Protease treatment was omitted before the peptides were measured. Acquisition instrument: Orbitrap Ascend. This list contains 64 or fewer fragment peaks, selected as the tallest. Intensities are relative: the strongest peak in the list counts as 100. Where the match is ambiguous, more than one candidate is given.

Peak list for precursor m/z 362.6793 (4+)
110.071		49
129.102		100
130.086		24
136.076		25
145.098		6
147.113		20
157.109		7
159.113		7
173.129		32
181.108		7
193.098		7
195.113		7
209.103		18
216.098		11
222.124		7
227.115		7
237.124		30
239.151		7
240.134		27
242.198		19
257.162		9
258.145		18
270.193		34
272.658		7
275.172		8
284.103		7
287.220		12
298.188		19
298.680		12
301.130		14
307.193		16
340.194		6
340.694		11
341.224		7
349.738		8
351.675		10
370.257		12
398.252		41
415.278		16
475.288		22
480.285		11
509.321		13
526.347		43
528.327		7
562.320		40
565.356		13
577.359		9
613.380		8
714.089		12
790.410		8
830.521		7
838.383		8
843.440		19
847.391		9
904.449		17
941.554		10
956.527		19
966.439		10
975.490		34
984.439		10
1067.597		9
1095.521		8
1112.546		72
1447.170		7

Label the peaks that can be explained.
147.113,y1
275.172,y2
790.410,y6
904.449,y7
975.490,y8
1112.546,y9
129.102,y1-H2O
130.086,y1-NH3
257.162,y2-H2O
258.145,y2-NH3
1095.521,y9-NH3
145.098,a2
110.071,Imm-H
136.076,Imm-Y

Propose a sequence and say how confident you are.
ATYHANTEREQK
Confidence: very high, 99%
Looks chimeric with: RIQKSISQK (3+), giving b2 270.193, b3 398.252, y4 475.288, b4 526.347, y5 562.320, b5 613.380, b8 941.554